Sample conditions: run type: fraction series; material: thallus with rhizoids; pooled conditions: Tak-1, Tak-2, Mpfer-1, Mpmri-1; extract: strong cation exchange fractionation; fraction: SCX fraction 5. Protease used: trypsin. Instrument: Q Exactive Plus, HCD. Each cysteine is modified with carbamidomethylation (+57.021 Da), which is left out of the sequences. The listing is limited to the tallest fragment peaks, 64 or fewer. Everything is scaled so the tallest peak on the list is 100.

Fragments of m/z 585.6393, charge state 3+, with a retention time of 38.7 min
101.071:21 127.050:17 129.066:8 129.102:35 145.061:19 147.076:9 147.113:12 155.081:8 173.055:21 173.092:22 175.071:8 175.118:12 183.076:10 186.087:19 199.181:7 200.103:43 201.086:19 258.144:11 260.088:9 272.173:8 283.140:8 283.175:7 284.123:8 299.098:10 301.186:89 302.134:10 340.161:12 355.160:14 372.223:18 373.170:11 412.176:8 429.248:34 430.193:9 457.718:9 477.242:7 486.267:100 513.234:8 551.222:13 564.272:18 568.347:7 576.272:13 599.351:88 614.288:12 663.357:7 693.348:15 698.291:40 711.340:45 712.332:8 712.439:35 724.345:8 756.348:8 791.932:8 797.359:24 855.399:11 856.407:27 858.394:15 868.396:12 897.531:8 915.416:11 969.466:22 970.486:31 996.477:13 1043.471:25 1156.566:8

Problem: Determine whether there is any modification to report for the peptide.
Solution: The answer is no.

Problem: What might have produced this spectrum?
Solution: GDSGLKDGQGQIIGPGQK (0.99)

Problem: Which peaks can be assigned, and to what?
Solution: 147.11 y1, 429.25 y4, 486.27 y5, 599.35 y6, 712.44 y7, 663.36 y13^2, 791.93 y16^2, 173.06 b2, 260.09 b3, 430.19 b5, 858.39 b9, 915.42 b10, 1043.47 b11, 1156.57 b12, 129.10 y1-H2O, 258.14 y2-NH3, 299.10 b4-H2O, 712.33 b8-H2O, 513.23 b11-H2O^2, 145.06 a2, 283.14 int. PGQ, 340.16 int. GPGQ, 373.17 int. DSGL, 101.07 immonium Q